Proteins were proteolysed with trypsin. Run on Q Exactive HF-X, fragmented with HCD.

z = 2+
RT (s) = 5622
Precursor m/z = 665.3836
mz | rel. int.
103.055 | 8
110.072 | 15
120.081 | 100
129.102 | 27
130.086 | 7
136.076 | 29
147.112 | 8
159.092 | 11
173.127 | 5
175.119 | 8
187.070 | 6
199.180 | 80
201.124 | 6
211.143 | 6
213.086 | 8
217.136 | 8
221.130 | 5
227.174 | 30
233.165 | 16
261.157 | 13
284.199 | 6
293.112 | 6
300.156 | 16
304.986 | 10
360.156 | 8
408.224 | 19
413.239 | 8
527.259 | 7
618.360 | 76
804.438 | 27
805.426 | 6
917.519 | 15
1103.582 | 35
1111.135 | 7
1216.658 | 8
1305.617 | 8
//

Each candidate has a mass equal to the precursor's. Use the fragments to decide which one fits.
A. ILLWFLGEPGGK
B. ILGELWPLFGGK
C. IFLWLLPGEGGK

Option: B; peptide: ILGELWPLFGGK.

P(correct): 99%
Assignments: 147.112: y1; 261.157: y3; 408.224: y4; 618.360: y6; 804.438: y7; 917.519: y8; 1103.582: y10; 1216.658: y11; 227.174: b2; 284.199: b3; 413.239: b4; 129.102: y1-H2O; 130.086: y1-NH3; 199.180: a2; 187.070: int. GE; 211.143: int. PL; 300.156: int. LGE; 120.081: immonium F; 159.092: immonium W